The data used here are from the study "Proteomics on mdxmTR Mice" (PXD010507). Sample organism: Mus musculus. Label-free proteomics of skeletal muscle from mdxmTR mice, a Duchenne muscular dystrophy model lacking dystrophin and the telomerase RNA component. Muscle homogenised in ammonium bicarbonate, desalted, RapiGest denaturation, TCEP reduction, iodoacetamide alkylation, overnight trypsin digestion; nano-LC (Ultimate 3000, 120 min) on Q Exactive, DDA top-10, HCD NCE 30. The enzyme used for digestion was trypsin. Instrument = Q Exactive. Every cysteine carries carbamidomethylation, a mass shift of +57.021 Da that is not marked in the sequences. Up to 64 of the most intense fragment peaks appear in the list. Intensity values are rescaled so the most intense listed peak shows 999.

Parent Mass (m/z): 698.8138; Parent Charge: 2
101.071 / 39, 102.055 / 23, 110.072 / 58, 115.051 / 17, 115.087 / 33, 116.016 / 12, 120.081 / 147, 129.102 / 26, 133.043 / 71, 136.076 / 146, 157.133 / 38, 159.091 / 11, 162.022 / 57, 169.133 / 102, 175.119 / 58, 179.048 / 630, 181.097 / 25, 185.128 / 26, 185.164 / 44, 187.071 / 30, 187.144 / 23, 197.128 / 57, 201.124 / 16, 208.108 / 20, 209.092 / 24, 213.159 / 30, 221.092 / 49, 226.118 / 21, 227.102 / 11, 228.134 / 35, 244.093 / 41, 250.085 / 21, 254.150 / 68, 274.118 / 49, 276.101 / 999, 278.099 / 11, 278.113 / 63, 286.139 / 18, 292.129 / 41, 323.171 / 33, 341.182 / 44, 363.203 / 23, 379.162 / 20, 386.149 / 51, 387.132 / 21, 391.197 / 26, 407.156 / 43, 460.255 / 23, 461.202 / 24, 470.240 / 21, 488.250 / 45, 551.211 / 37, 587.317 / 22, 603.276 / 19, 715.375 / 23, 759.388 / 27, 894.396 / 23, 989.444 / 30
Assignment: YGGEPVGSFVQPC [0.99]
Modifications: only the fixed ones
Molecular formula: C62H89N15O20S
Share of listed intensity explained: 79%
Cleavages seen: 7 of 12
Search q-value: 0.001
Organism: Mus musculus
Peptide ends: one end was not made by the enzyme
Order taken from the database: Y1-G2, P5-V6, G7-F9, V10-Q11
Peaks accounted for: 179.048 is y1; 276.101 is y2; 221.092 is b2; 278.113 is b3; 407.156 is b4; 603.276 is b6; 894.396 is b9; 386.149 is y3-H2O; 387.132 is y3-NH3; 379.162 is a4; 115.051 is GG internal; 169.133 is PV-CO internal; 187.071 is GE internal; 197.128 is PV internal; 209.092 is EP-H2O internal; 226.118 is QP internal; 227.102 is EP internal; 228.134 is VQ internal; 244.093 is GGE internal; 254.150 is PVG internal; 274.118 is GSF-H2O internal; 292.129 is GSF internal; 341.182 is PVGS internal; 391.197 is VGSF internal; 488.250 is PVGSF internal; 587.317 is PVGSFV internal; 101.071 is immonium Q; 102.055 is immonium E; 120.081 is immonium F; 133.043 is immonium C(cam); 136.076 is immonium Y